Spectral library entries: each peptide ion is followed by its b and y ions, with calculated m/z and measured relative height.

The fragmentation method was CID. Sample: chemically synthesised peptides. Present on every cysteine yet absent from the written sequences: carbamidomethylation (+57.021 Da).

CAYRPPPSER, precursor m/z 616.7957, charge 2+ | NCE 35
175.1190=4 y1
232.0750=6 b2
341.6796=4 y6++
373.1761=5 b6++
391.1936=3 y3
395.1384=14 b3
421.7025=3 b7++
465.2185=1 b8++
488.2463=8 y4
501.2618=5 y8++
529.7398=4 b9++
536.7803=3 y9++
551.2395=66 b4
585.2991=39 y5
648.2922=3 b5
682.3519=100 y6
745.3450=3 b6
842.3978=1 b7
929.4298=5 b8
1058.4724=35 b9

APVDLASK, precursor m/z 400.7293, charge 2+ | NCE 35
169.0972=7 b2
234.1448=1 y2
268.1656=2 b3
305.1819=2 y3
316.6843=4 y6++
365.2107=100 y7++
383.1925=5 b4
418.2660=4 y4
533.2930=12 y5
632.3614=29 y6
729.4141=4 y7

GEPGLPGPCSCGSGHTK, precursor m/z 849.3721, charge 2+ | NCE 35
454.2296=9 b5
545.7239=1 y10++
574.2346=1 y11++
586.2944=1 y6
622.7610=42 y12++
679.3030=4 y13++
756.3401=100 y15++
776.3194=2 b16++
820.8614=2 y16++
833.3571=2 y8
1090.4404=2 y10
1147.4619=2 y11
1244.5146=46 y12

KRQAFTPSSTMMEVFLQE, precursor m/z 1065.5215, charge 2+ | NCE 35
389.2031=6 y3
413.2619=2 b3
484.2990=3 b4
536.2715=5 y4
618.3137=5 b11++
631.3674=12 b5
635.3399=6 y5
683.8339=5 b12++
732.4152=20 b6
748.3552=15 b13++
764.3825=6 y6
797.8895=24 b14++
829.4679=8 b7
871.4236=44 b15++
895.4230=8 y7
916.4999=6 b8
927.9657=98 b16++
991.9950=100 b17++
1001.4741=11 y17++
1003.5320=6 b9
1026.4635=3 y8
1104.5796=3 b10
1235.6201=20 b11
1301.5752=3 y11
1366.6606=17 b12
1398.6279=21 y12
1495.7032=23 b13
1499.6757=5 y13
1594.7716=33 b14
1741.8400=12 b15
1854.9241=12 b16

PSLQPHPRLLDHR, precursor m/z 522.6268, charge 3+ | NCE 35
175.1190=4 y1
185.0921=2 b2
298.1761=1 b3
312.1779=54 y2
426.2347=9 b4
427.2048=2 y3
453.7670=3 y7++
457.2538=2 b8++
513.7958=29 b9++
570.8229=27 y9++
627.8513=100 b11++
634.8522=7 y10++
653.3729=6 y5
660.3464=4 b6
691.3942=15 y11++
696.3807=4 b12++
734.9102=14 y12++

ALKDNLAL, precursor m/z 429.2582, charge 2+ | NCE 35
132.1019=21 y1
185.1284=17 b2
203.1390=19 y2
313.2234=4 b3
316.2231=6 y3
328.1923=7 b6++
363.7109=67 b7++
393.7396=4 y7++
542.2933=7 b5
545.2930=4 y5
655.3774=49 b6
673.3879=52 y6
726.4145=100 b7

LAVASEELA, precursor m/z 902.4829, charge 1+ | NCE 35
355.2340=2 b4
548.2562=3 y5
571.3086=5 b6
619.2933=4 y6
700.3512=39 b7
718.3618=6 y7
789.3989=2 y8
813.4352=100 b8

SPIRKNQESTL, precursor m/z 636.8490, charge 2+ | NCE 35
185.0921=2 b2
233.1496=8 y2
298.1761=8 b3
320.1816=4 y3
348.7112=4 b6++
412.7405=15 b7++
449.2242=5 y4
454.2773=44 b4
477.2618=60 b8++
488.2645=5 y8++
520.7778=59 b9++
544.8066=48 y9++
571.3016=100 b10++
577.2828=7 y5
582.3722=42 b5
593.3329=20 y10++
691.3257=6 y6
696.4152=28 b6
819.4207=14 y7
824.4737=35 b7
953.5163=35 b8
975.5218=13 y8
1040.5483=9 b9
1088.6058=4 y9

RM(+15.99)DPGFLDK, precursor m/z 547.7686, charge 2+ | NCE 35
262.1397=4 y2
375.2238=3 y3
419.1707=76 b3
516.2235=94 b4
522.2922=1 y4
573.2449=1 b5
676.3665=100 y6
720.3134=5 b6
833.3975=7 b7
948.4244=8 b8